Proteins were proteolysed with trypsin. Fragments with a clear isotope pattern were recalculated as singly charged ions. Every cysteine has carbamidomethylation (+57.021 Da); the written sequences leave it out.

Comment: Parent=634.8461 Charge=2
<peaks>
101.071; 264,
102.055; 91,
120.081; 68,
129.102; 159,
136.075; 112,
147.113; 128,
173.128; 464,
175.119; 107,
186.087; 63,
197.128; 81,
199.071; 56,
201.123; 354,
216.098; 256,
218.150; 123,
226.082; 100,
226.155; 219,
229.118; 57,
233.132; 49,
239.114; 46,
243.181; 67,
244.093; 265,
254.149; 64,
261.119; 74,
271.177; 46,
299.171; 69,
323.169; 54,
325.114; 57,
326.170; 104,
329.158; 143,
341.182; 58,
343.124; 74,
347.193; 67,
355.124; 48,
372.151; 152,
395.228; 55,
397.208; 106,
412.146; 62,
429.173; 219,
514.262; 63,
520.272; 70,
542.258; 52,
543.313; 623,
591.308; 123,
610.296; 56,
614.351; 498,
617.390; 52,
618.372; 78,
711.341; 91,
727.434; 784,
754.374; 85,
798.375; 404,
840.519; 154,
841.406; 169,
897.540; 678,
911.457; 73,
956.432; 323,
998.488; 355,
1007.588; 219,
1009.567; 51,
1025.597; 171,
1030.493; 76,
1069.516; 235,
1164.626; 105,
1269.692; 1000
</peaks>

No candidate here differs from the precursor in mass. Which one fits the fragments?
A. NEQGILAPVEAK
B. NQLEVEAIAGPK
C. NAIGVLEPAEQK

A, which is NEQGILAPVEAK. How many b and y ions does each candidate match? 13 for A, 1 for B and 3 for C.

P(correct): 0.99
Matched peaks:
mz,ion
101.071,immonium Q
102.055,immonium E
129.102,y1-H2O
147.113,y1
186.087,internal QG
197.128,internal PV
201.123,y2-NH3
216.098,a2
218.150,y2
226.082,b2-H2O
229.118,internal VE
244.093,b2
299.171,internal QGI
326.170,internal PVE
347.193,y3
355.124,b3-NH3
372.151,b3
397.208,internal APVE
412.146,b4-NH3
429.173,b4
514.262,a5
542.258,b5
543.313,y5
614.351,y6
727.434,y7
840.519,y8
897.540,y9
1007.588,y10-H2O
1025.597,y10